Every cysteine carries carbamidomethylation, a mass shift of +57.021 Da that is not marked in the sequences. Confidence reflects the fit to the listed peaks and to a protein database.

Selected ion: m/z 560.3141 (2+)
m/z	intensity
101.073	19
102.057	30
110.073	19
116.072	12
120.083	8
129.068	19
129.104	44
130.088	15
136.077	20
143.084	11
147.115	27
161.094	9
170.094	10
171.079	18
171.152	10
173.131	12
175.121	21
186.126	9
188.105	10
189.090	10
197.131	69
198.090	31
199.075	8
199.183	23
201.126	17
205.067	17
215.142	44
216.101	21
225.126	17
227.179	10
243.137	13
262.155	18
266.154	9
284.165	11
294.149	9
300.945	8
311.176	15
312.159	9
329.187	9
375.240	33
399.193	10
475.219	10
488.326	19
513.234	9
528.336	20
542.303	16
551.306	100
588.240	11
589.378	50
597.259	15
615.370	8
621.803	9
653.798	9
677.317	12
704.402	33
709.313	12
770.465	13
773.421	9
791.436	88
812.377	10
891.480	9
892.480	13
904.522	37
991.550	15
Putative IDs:
1. QSISDTIISR, probability 99%
PTMs: none
Mass error: +18.3 ppm
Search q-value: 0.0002
Protein: Nitroreductase family protein (RAK27_12900, A0AAW9K105)
Organism: Carnobacterium maltaromaticum
Neutral mass: 1118.614 Da
Identified fragments: parent-18^2 551.306, y7 791.436, int. TI-18 197.131, y5 589.378, int. TI 215.142, y8 904.522, y6 704.402, y3 375.240, b2-18 198.090, int. II-28 199.183, y1 175.121, b2 216.101, y4 488.326, a1 101.073, y2 262.155, int. SI 201.126, y9 991.550, b3-18 311.176, int. SI-28 173.131, a2 188.105, int. II 227.179, b4-17 399.193, b3-17 312.159, b5-18 513.234, y7-18 773.421, b3 329.187, b2-17 199.075

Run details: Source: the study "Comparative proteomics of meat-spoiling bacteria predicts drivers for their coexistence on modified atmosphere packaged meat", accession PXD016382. Recorded for this sample: material: bacterial cells; medium: meat simulation medium; time: exponential growth phase. Proteins were proteolysed with trypsin. Acquisition details: instrument Q Exactive HF-X, fragmentation HCD.